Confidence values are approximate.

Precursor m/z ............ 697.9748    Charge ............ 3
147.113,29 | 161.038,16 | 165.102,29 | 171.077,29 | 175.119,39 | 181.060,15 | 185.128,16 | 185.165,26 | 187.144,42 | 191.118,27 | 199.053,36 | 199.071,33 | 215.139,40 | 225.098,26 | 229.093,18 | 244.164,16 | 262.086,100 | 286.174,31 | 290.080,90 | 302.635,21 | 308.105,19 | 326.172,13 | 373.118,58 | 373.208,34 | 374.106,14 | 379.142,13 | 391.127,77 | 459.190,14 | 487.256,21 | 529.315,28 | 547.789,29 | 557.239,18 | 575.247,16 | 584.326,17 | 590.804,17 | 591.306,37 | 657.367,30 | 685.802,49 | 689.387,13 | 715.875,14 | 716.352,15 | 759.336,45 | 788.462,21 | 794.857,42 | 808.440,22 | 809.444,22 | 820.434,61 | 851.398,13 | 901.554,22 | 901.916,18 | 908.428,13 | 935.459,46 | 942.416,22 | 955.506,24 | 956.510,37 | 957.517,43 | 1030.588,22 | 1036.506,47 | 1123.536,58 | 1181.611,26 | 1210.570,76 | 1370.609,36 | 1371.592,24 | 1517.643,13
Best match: C[+57.0215]ETLAFC[+57.0215]SSTDYQRPEK
Confidence: 99%
Competing matches: -
Theoretical neutral mass: 2090.9037 Da; Share of listed intensity explained: 57%; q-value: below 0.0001; Species: Echinococcus multilocularis
What each peak is: 262.086 a2; 290.080 b2; 391.127 b3; 1210.570 y10; 820.434 y6; 373.118 b3-H2O; 1123.536 y9; 685.802 y11(2+); 1036.506 y8; 935.459 y7; 759.336 y12(2+); 187.144 int(TL-CO); 794.857 y13(2+); 215.139 int(TL); 1370.609 y11; 373.208 y3; 286.174 int(TLA); 657.367 y5; 147.113 y1; 529.315 y4; 308.105 int(FC[+57.0215]); 901.916 y15(2+); 557.239 b5-H2O; 575.247 b5; 185.128 int(LA); 851.398 y14(2+); 379.142 int(AFC[+57.0215])

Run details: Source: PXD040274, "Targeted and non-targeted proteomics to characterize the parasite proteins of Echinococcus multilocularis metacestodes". Organism of origin: Echinococcus multilocularis. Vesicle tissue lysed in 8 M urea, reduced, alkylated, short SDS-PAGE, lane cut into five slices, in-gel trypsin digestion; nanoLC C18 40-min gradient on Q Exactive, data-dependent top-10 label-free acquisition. Experimental condition: material: metacestode vesicle tissue; method: nanoLC C18, Q Exactive, data-dependent label-free. Peptides were produced with trypsin as the protease. Peptides were fragmented with HCD.